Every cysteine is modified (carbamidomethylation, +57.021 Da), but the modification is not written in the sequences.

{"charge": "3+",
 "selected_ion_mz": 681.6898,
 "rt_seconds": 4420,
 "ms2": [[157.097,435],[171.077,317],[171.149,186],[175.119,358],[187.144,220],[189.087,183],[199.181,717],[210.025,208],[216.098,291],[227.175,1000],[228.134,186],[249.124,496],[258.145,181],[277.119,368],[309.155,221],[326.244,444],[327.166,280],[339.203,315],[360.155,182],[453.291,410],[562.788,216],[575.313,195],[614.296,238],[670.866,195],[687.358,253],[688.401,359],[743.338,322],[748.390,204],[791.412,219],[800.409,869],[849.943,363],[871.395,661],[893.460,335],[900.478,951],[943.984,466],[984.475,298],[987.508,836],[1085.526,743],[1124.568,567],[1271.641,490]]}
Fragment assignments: 575.313 [y5]; 688.401 [y6]; 900.478 [y8]; 987.508 [y9]; 1124.568 [y10]; 562.788 [y10 2+]; 1271.641 [y11]; 800.409 [y14 2+]; 849.943 [y15 2+]; 893.460 [y16 2+]; 943.984 [y17 2+]; 157.097 [b2]; 258.145 [b3]; 327.166 [b4-H2O]; 171.077 [int. TS-H2O]; 189.087 [int. TS]; 216.098 [int. SQ]
Peptide: GVTSVSQIFHSPDLAIRDT
Chance of being right: 0.99
PTMs: none | Monoisotopic mass: 2042.0433 Da | Share of listed intensity explained: 46% | Cleavages seen: 10 of 18 | Protein match: Plasma protease C1 inhibitor (SERPING1, P05155) | Residues: 217-235 | Taxon: Homo sapiens | Precursor neutral mass: 2042.048 Da | Order taken from the database: G1-V2, S6-I8, P12-D13, A15-T19

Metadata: Source organism: Homo sapiens. Dissociation method: HCD.